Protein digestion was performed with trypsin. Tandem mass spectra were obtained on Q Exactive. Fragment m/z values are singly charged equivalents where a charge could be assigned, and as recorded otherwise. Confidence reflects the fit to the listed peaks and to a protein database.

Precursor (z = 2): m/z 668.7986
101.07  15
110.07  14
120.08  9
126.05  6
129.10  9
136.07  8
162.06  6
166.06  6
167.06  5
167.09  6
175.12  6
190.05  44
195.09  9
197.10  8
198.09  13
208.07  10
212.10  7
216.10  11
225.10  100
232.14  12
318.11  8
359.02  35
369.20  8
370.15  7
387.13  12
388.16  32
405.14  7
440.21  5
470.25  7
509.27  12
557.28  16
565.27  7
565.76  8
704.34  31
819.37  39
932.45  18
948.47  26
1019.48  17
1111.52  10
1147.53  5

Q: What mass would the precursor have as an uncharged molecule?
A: By the relation M = (m/z − 1.00728) × 2, M is 1335.583 Da.

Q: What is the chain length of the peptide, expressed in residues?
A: Residues: 11.

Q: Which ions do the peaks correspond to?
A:
mz,ion
175.12,y_1
232.14,y_2
369.20,y_3
470.25,y_4
557.28,y_5
704.34,y_6
819.37,y_7
932.45,y_8
1019.48,y_9
1147.53,y_10
190.05,b_1
318.11,b_2
405.14,b_3
565.27,y_10-H2O++
565.76,y_10-NH3++
387.13,b_3-H2O
162.06,a_1
167.09,int. HG-CO
195.09,int. HG
198.09,int. QS-H2O
216.10,int. QS
101.07,imm Q
110.07,imm H
120.08,imm F

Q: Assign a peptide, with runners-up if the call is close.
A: {"[+42.0106]-M[+15.9949]QSIDFSTHGR": "99%"}

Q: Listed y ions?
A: y1, y2, y3, y4, y5, y6, y7, y8, y9 and y10.

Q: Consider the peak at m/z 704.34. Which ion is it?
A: m/z 704.34 represents y_6, namely the last 6 residues (FSTHGR), charge 1+.

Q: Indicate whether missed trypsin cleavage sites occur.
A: Zero.

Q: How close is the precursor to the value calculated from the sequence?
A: Error -3.8 ppm vs. calculated m/z 668.8012.